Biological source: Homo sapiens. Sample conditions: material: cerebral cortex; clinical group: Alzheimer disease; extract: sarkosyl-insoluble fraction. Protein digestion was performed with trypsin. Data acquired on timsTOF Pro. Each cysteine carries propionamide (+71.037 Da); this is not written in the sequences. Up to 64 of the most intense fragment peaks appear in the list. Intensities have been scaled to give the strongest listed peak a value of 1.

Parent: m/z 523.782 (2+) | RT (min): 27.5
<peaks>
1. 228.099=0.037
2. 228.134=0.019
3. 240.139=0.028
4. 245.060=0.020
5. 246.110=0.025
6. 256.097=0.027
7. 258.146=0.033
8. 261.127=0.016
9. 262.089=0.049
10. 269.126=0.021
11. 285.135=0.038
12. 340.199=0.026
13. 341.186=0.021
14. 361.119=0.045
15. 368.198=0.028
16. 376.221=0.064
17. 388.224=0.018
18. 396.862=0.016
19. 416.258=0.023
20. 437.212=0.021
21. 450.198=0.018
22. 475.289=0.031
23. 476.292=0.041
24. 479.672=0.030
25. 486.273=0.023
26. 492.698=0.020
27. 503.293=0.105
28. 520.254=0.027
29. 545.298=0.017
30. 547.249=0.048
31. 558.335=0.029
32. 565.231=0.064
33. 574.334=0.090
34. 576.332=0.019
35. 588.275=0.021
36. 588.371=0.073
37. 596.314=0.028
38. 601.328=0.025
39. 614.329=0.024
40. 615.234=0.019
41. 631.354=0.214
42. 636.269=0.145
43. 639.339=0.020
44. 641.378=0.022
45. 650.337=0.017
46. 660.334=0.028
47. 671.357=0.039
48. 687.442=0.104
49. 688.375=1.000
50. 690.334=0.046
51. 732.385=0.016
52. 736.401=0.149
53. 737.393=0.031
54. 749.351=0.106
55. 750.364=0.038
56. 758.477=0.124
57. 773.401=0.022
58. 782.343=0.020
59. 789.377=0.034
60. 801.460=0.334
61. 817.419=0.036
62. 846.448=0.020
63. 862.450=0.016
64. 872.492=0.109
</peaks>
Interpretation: SSALGGASLGAR
Estimated probability: 0.99
PTMs: none | Elemental formula: C42H75N15O16 | Monoisotopic mass: 1045.5516 Da | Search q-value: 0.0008 | Species: Homo sapiens | Measured neutral mass: 1045.549 Da | Peptide ends: one end was not made by the enzyme
Peak identities:
<peaks>
1. 228.099=0.037 <b3-H2O>
2. 228.134=0.019 <internal-LGG>
3. 240.139=0.028 <?>
4. 245.060=0.020 <?>
5. 246.110=0.025 <b3>
6. 256.097=0.027 <?>
7. 258.146=0.033 <internal-SLG>
8. 261.127=0.016 <?>
9. 262.089=0.049 <?>
10. 269.126=0.021 <?>
11. 285.135=0.038 <?>
12. 340.199=0.026 <?>
13. 341.186=0.021 <b4-H2O>
14. 361.119=0.045 <?>
15. 368.198=0.028 <?>
16. 376.221=0.064 <?>
17. 388.224=0.018 <?>
18. 396.862=0.016 <?>
19. 416.258=0.023 <y4>
20. 437.212=0.021 <?>
21. 450.198=0.018 <?>
22. 475.289=0.031 <?>
23. 476.292=0.041 <?>
24. 479.672=0.030 <?>
25. 486.273=0.023 <y5-NH3>
26. 492.698=0.020 <?>
27. 503.293=0.105 <y5>
28. 520.254=0.027 <?>
29. 545.298=0.017 <?>
30. 547.249=0.048 <?>
31. 558.335=0.029 <?>
32. 565.231=0.064 <?>
33. 574.334=0.090 <y6>
34. 576.332=0.019 <?>
35. 588.275=0.021 <?>
36. 588.371=0.073 <?>
37. 596.314=0.028 <?>
38. 601.328=0.025 <?>
39. 614.329=0.024 <y7-NH3>
40. 615.234=0.019 <?>
41. 631.354=0.214 <y7>
42. 636.269=0.145 <?>
43. 639.339=0.020 <?>
44. 641.378=0.022 <?>
45. 650.337=0.017 <?>
46. 660.334=0.028 <?>
47. 671.357=0.039 <y8-NH3>
48. 687.442=0.104 <?>
49. 688.375=1.000 <y8>
50. 690.334=0.046 <?>
51. 732.385=0.016 <?>
52. 736.401=0.149 <?>
53. 737.393=0.031 <?>
54. 749.351=0.106 <?>
55. 750.364=0.038 <?>
56. 758.477=0.124 <?>
57. 773.401=0.022 <?>
58. 782.343=0.020 <?>
59. 789.377=0.034 <?>
60. 801.460=0.334 <y9>
61. 817.419=0.036 <?>
62. 846.448=0.020 <?>
63. 862.450=0.016 <?>
64. 872.492=0.109 <y10>
</peaks>